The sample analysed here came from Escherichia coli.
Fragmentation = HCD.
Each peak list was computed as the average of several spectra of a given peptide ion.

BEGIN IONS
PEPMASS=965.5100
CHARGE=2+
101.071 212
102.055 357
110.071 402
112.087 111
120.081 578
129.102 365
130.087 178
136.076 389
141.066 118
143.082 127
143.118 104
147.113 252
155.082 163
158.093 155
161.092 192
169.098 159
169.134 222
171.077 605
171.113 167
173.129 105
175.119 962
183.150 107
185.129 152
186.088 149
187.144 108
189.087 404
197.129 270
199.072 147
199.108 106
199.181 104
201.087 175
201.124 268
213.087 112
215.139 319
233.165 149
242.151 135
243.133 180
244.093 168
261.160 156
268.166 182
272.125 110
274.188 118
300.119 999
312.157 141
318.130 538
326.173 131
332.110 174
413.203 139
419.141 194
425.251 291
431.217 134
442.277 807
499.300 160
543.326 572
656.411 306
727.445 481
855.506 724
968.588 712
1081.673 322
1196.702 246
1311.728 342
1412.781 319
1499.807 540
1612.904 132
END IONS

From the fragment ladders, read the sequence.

A neutral mass of 1929.005 Da follows from the precursor at m/z 965.5100 with charge 2+.

Here is the y series, read from the C-terminus and starting from water plus a proton (19.018):
y1 175.119: +156.101 = R
y2 274.188: +99.069 = V
y4 442.277: +168.089 = a gap, perhaps A + P
y5 543.326: +101.049 = T
y6 656.411: +113.085 = L/I
y7 727.445: +71.034 = A
y8 855.506: +128.061 = Q
y9 968.588: +113.082 = L/I
y10 1081.673: +113.085 = L/I
y11 1196.702: +115.029 = D
y12 1311.728: +115.026 = D
y13 1412.781: +101.053 = T
y14 1499.807: +87.026 = S
y15 1612.904: +113.097 = L/I
From the last y ion to the intact peptide (MH+): 317.11 = a gap, perhaps M + W

b series read N-terminus first; origin at a proton (1.007):
b2 189.087: +188.080 = a gap, perhaps G + M, or S + T
b3 318.130: +129.043 = E
b4 431.217: +113.087 = L/I

Result: (188.080 Da)ELSTDDLLQALT(168.089 Da)VR, incomplete where a mass is shown. L = Leu or Ile.

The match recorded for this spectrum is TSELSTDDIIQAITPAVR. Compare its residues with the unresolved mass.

TS accounts for the 188.080 gap (calc. 188.080).
PA accounts for the 168.089 gap (calc. 168.090).
Peptide mass: 1929.005 Da (calculated).

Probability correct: 99%
Interpreted peaks: 300.119 [b_3-H2O], 175.119 [y_1], 442.277 [y_4], 855.506 [y_8], 968.588 [y_9], 171.077 [b_2-H2O], 543.326 [y_5], 1499.807 [y_14], 318.130 [b_3], 727.445 [y_7], 189.087 [b_2], 102.055 [imm(E)], 1311.728 [y_12], 1081.673 [y_10], 1412.781 [y_13], 215.139 [internal IT], 656.411 [y_6], 425.251 [y_4-NH3], 197.129 [internal IT-H2O], 201.124 [internal LS], 1196.702 [y_11], 101.071 [imm(Q)], 419.141 [internal STDD], 161.092 [a_2], 268.166 [internal PAV], 243.133 [internal EL], 332.110 [internal TDD], 171.113 [internal AV], 169.098 [internal PA], 158.093 [y_1-NH3], 185.129 [internal AI], 413.203 [b_4-H2O], 242.151 [internal IQ], 431.217 [b_4], 1612.904 [y_15], 274.188 [y_2], 112.087 [imm(R-NH3)], 187.144 [internal IT-CO], 199.108 [internal TP], 173.129 [internal LS-CO], 143.118 [internal AV-CO]